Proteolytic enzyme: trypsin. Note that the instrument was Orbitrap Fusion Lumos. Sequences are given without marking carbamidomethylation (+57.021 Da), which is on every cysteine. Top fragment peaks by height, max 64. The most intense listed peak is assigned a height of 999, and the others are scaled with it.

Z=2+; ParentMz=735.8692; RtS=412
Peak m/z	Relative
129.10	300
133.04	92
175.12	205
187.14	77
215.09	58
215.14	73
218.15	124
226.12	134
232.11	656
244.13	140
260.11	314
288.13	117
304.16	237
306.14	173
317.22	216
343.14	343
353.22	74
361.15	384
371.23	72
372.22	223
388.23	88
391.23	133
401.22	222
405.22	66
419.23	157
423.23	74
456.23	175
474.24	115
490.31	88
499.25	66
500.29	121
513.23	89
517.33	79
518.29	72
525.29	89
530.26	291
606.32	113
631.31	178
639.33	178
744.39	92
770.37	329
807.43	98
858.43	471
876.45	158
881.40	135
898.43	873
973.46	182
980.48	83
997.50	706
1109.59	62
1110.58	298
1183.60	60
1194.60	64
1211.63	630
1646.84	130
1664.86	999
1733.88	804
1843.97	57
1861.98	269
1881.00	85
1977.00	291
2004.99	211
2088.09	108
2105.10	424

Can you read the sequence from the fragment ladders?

At charge 2+, a precursor m/z of 735.8692 gives a neutral mass of 1469.724 Da.

y ions: C-terminus first, starting mass water plus a proton (19.018):
y1 175.12: +156.10 = R
y? 388.23: +213.11 = a gap consistent with G + R, or N + V
y? 525.29: +137.06 = H
y? 639.33: +114.04 = N
y? 770.37: +131.04 = M
y? 898.43: +128.06 = Q
y? 997.50: +99.07 = V
y? 1110.58: +113.08 = L/I
y? 1211.63: +101.05 = T
Last y ion to MH+: 259.10 = a gap consistent with C(+57.02) + V, or M + Q

Stepping through the b ions from the N-terminus, beginning from a proton (1.007):
b2 260.11: +259.10 = a gap consistent with C(+57.02) + V, or M + Q
b3 361.15: +101.04 = T
b4 474.24: +113.09 = L/I

Combined: [gap 259.10]TLVQMNH[gap 213.11]R. These steps give only the mass of each gap. L = Leu or Ile.

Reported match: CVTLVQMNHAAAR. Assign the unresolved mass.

Gap 259.10 -> C(+57.02)V (259.099)
Gap 213.11 -> AAA (213.111)
Total: 1469.723 Da calculated, 1469.724 Da from the precursor.

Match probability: 99%
Interpreted peaks: 133.04 = a1 | 175.12 = y1 | 187.14 = internal TL-CO | 215.14 = internal TL | 232.11 = a2 | 260.11 = b2 | 343.14 = b3-H2O | 361.15 = b3 | 388.23 = y4 | 456.23 = b4-H2O | 474.24 = b4 | 499.25 = y9^2 | 525.29 = y5 | 606.32 = y11^2 | 639.33 = y6 | 770.37 = y7 | 881.40 = y8-NH3 | 898.43 = y8 | 997.50 = y9 | 1110.58 = y10 | 1194.60 = y11-NH3 | 1211.63 = y11